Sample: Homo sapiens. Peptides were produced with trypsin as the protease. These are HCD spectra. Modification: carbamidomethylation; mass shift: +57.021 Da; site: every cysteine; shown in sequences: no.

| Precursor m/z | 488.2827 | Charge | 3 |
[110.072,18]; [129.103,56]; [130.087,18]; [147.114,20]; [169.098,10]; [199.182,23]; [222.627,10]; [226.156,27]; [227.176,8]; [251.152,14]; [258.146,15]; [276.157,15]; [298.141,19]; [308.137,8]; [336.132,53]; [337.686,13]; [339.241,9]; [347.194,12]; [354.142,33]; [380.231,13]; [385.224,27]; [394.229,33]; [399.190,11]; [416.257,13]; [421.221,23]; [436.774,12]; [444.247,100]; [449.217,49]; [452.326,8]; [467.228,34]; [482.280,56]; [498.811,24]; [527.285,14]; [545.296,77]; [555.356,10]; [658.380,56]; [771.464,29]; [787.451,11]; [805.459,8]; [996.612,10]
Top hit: ESHLPKLITPAEK
Estimated confidence: 99%
Elemental formula: C66H111N17O20; Precursor mass error: +4.9 ppm; Share of listed intensity explained: 92%; Protein match: BRO1 domain-containing protein BROX (BROX, Q5VW32); Measured neutral mass: 1461.826 Da; Residues the ladder does not order: E1-S2, P5-K6
Assigned peaks:
110.07  immonium H
129.10  y1-H2O
130.09  y1-NH3
147.11  y1
169.10  int. PA
199.18  int. LI-CO
222.63  y4(2+)
226.16  int. PK
227.18  int. LI
251.15  int. HL
258.15  y2-H2O
276.16  y2
298.14  int. PAE
336.13  b3-H2O
337.69  b6-H2O(2+)
339.24  int. LPK
347.19  y3
354.14  b3
394.23  b7-H2O(2+)
399.19  int. TPAE
416.26  y11(3+)
444.25  y4
449.22  b4-H2O
452.33  int. LPKL
467.23  b4
482.28  prec-H2O(3+)
498.81  y9(2+)
527.29  y5-H2O
545.30  y5
555.36  y10(2+)
658.38  y6
771.46  y7
787.45  b7-H2O
805.46  b7
996.61  y9